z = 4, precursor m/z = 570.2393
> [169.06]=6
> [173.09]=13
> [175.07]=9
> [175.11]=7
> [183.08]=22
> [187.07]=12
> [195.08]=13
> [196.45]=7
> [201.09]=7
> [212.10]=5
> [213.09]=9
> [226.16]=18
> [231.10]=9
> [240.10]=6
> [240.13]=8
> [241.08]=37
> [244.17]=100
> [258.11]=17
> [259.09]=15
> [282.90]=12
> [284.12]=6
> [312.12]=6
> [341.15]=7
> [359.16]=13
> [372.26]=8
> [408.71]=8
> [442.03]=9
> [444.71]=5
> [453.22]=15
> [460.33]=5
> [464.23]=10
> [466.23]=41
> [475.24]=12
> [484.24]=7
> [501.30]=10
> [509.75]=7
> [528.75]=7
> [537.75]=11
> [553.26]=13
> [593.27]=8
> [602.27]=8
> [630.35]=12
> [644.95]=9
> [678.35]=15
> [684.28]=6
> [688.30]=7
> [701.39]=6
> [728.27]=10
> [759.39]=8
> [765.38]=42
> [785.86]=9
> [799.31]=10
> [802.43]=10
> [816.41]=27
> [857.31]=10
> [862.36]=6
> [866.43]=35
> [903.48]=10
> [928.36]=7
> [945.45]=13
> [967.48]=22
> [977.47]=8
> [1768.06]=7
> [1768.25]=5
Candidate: EAEEDKDEEEEEGEEEKPK (prob. 99%)
Mods: none; Molecular formula: C91H140N22O46; Theoretical neutral mass: 2276.9292 Da; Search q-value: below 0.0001; Neutral mass: 2276.928 Da; Residues whose order the peaks leave open: E1-A2, E3-E9, P18-K19
Peak identities:
> [169.06]=6 ?
> [173.09]=13 a2
> [175.07]=9 ?
> [175.11]=7 ?
> [183.08]=22 b2-H2O
> [187.07]=12 ?
> [195.08]=13 ?
> [196.45]=7 ?
> [201.09]=7 b2
> [212.10]=5 ?
> [213.09]=9 ?
> [226.16]=18 y2-H2O
> [231.10]=9 ?
> [240.10]=6 ?
> [240.13]=8 ?
> [241.08]=37 ?
> [244.17]=100 y2
> [258.11]=17 ?
> [259.09]=15 ?
> [282.90]=12 ?
> [284.12]=6 ?
> [312.12]=6 b3-H2O
> [341.15]=7 ?
> [359.16]=13 int. DKD
> [372.26]=8 y3
> [408.71]=8 y7++
> [442.03]=9 ?
> [444.71]=5 ?
> [453.22]=15 ?
> [460.33]=5 ?
> [464.23]=10 y8-H2O++
> [466.23]=41 ?
> [475.24]=12 ?
> [484.24]=7 int. EEKP
> [501.30]=10 y4
> [509.75]=7 ?
> [528.75]=7 y9-H2O++
> [537.75]=11 y9++
> [553.26]=13 ?
> [593.27]=8 y10-H2O++
> [602.27]=8 y10++
> [630.35]=12 y5
> [644.95]=9 ?
> [678.35]=15 ?
> [684.28]=6 b6-H2O
> [688.30]=7 ?
> [701.39]=6 ?
> [728.27]=10 ?
> [759.39]=8 y6
> [765.38]=42 ?
> [785.86]=9 ?
> [799.31]=10 b7-H2O
> [802.43]=10 ?
> [816.41]=27 y7
> [857.31]=10 ?
> [862.36]=6 ?
> [866.43]=35 ?
> [903.48]=10 ?
> [928.36]=7 b8-H2O
> [945.45]=13 y8
> [967.48]=22 ?
> [977.47]=8 ?
> [1768.06]=7 ?
> [1768.25]=5 ?

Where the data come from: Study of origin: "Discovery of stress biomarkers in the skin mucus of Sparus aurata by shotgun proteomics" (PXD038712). Source species: Sparus aurata. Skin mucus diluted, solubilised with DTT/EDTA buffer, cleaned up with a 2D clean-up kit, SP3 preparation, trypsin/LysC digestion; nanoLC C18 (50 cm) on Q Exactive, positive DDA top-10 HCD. Digestion of the proteins employed trypsin. Note that the instrument was Q Exactive.